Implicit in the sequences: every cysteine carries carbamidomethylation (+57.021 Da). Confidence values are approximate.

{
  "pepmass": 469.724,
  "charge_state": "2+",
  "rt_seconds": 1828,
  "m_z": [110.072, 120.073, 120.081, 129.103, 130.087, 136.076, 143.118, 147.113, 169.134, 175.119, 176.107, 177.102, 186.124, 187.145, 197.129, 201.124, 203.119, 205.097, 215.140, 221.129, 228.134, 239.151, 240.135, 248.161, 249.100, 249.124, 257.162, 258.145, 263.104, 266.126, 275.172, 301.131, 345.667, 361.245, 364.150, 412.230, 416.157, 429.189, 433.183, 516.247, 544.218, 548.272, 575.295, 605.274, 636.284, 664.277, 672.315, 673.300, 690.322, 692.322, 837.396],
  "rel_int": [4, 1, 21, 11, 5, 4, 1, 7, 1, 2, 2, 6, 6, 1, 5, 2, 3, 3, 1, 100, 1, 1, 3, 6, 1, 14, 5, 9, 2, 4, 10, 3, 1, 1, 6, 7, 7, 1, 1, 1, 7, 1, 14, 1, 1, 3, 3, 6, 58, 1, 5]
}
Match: TFDYHQK
Confidence: 0.99
Elemental formula: C43H59N11O13
Bond coverage: 6 of 6
Source protein: NudC domain-containing protein 3 (NUDCD3, Q8IVD9)
Residues: 309-315
Precursor neutral mass: 937.433 Da
Residues the ladder does not order: none
Annotation:
mz,ion
147.113,y1
275.172,y2
412.230,y3
575.295,y4
690.322,y5
345.667,y5++
837.396,y6
249.124,b2
364.150,b3
664.277,b5
129.103,y1-H2O
130.087,y1-NH3
257.162,y2-H2O
258.145,y2-NH3
672.315,y5-H2O
673.300,y5-NH3
221.129,a2
636.284,a5
263.104,int. FD
266.126,int. HQ
301.131,int. YH
416.157,int. DYH
429.189,int. YHQ
544.218,int. DYHQ
110.072,imm. H
120.081,imm. F
136.076,imm. Y

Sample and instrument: Sample source (organism): Homo sapiens. Peptide fragmentation: HCD.